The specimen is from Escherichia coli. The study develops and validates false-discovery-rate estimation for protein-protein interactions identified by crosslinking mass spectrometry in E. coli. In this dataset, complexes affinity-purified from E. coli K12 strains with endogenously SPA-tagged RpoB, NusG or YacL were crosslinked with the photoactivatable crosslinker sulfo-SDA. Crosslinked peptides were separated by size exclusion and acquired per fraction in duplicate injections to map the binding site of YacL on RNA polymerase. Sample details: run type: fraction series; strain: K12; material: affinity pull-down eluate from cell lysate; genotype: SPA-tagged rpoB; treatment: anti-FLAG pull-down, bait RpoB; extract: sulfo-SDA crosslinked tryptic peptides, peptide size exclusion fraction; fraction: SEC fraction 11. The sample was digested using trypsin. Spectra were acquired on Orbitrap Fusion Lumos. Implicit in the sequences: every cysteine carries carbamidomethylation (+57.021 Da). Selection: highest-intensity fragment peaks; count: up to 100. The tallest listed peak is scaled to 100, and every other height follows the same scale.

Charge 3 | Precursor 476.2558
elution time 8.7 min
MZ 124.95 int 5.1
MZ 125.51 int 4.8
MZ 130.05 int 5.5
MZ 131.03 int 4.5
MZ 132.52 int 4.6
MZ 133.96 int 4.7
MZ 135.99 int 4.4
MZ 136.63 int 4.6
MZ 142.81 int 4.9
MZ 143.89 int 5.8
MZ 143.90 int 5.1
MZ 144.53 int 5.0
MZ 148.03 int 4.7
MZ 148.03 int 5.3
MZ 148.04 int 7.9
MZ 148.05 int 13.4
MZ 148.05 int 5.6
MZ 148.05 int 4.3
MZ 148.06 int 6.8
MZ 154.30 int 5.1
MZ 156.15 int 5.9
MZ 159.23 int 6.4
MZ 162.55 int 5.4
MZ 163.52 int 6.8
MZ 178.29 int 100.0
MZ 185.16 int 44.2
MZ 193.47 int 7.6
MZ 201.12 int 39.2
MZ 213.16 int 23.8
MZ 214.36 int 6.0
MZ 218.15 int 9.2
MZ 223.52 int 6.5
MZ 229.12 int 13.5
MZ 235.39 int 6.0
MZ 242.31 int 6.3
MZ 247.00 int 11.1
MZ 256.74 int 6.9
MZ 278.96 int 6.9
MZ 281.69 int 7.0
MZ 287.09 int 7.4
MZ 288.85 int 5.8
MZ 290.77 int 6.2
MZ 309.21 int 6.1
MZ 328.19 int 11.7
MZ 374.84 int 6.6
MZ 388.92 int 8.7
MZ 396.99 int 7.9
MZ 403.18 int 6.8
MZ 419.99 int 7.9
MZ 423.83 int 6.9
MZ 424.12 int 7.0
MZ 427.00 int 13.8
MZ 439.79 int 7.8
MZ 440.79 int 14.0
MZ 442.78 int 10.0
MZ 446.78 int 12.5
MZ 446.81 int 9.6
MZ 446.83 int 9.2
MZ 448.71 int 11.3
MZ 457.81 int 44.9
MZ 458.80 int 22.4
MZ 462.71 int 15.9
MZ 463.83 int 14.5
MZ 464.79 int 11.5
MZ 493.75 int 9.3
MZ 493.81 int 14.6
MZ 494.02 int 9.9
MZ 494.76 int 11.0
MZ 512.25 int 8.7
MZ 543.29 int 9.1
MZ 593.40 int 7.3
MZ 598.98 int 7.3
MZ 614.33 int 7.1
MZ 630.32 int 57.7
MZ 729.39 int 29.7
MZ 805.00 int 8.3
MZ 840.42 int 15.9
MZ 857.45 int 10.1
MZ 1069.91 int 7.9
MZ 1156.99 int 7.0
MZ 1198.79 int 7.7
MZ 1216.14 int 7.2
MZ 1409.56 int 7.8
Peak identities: 218.15 [y2], 543.29 [y5], 630.32 [y6], 729.39 [y7], 857.45 [y8], 493.75 [y9++], 213.16 [b2], 328.19 [b3], 201.12 [y2-NH3], 840.42 [y8-NH3], 185.16 [a2]
Proposed peptide: LVDIEQVSSTHAK
Posterior probability: 0.99
Elemental formula: C61H103N17O22 | Calculated mass: 1425.7464 Da | Intensity explained: 27% | Bonds covered: 8 of 12 | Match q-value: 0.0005 | Order not shown by the fragments: L1-V2, S9-H11, A12-K13